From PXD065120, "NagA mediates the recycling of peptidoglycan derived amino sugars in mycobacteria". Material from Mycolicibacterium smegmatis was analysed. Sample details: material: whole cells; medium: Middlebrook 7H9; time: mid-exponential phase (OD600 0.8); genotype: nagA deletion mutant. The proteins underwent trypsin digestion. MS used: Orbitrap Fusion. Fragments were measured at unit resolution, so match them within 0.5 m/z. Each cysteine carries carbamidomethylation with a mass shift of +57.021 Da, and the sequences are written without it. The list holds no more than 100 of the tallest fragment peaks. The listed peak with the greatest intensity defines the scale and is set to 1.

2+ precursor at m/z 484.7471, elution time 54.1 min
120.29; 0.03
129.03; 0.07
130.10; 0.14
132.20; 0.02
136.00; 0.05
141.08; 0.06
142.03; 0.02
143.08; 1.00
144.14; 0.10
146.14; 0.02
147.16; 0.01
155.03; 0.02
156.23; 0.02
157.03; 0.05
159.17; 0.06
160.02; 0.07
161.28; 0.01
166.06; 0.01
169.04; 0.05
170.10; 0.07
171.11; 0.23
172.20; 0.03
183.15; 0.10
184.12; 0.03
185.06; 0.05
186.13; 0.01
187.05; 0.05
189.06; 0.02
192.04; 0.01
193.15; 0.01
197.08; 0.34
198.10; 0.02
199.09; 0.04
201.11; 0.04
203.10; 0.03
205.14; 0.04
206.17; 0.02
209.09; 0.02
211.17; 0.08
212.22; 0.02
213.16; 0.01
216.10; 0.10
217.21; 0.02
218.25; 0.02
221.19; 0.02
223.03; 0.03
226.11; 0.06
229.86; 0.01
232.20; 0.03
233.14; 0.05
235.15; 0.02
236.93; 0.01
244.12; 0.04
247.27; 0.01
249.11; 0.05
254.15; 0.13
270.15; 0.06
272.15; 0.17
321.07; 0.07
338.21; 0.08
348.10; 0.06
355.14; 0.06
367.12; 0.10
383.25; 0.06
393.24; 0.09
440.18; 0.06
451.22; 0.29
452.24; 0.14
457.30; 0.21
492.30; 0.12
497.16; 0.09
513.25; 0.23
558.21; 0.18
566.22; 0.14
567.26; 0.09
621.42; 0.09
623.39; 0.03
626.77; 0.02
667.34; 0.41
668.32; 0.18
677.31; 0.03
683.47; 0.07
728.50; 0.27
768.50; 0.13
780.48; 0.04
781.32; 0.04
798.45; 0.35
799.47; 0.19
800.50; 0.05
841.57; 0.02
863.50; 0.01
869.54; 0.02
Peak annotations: 338.21 [y2] | 451.22 [y3] | 566.22 [y4] | 667.34 [y5] | 798.45 [y6] | 171.11 [b2] | 143.08 [a2] | 136.00 [imm Y] | 668.32 [y5 M+1] | 799.47 [y6 M+1]
Putative IDs:
- GIMTDLYR, very high
Monoisotopic mass: 967.4797 Da
Intensity explained: 37%
Bonds covered: 5 of 7
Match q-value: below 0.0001
Protein: Phosphoenolpyruvate carboxykinase [GTP] (pckG, A0QP32)
Taxon: Mycolicibacterium smegmatis
Order taken from the database: G1-I2, Y7-R8